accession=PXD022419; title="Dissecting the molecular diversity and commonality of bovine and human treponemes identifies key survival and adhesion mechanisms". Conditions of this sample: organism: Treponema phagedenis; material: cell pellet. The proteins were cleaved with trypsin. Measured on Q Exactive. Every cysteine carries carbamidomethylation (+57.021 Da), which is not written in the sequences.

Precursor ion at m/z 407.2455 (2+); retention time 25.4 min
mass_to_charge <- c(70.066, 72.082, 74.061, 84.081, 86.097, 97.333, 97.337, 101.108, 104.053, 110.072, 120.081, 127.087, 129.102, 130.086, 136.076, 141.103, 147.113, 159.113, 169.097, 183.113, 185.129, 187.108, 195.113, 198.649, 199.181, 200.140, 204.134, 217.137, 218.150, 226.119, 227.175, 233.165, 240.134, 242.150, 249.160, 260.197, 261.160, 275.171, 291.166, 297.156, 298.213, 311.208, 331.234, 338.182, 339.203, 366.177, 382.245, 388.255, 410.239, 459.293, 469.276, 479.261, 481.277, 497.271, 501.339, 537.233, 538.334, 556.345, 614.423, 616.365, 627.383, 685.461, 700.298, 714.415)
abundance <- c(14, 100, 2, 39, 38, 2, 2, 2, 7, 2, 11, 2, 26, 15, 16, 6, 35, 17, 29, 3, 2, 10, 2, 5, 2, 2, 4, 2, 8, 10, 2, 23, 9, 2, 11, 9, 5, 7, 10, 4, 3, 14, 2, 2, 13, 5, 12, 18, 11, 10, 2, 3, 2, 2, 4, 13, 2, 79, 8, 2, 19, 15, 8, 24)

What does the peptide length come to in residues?
9 residues in total.

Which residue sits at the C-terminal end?
K (lysine).

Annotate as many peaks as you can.
Imm-P (70.066); Imm-V (72.082); Imm-K-17 (84.081); Imm-L/I (86.097); Imm-K (101.108); y1-18 (129.102); y1-17 (130.086); y1 (147.113); a2 (159.113); b2-18 (169.097); internal IA (185.129); b2 (187.108); y2-18 (200.140); y2 (218.150); internal PAG (226.119); b3-18 (240.134); internal AGI (242.150); internal APAG (297.156); y3 (331.234); internal PAGI (339.203); y4 (388.255); internal PAGIA (410.239); y5 (459.293); y6 (556.345); y7 (627.383); y8 (714.415)

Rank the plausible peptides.
VSAPAGIAK [0.99]

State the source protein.
OmpA family protein (FUT82_09680, A0AAE6ITW8, Treponema phagedenis), residues 1135 to 1143; it is shared, with other genes numbering 1.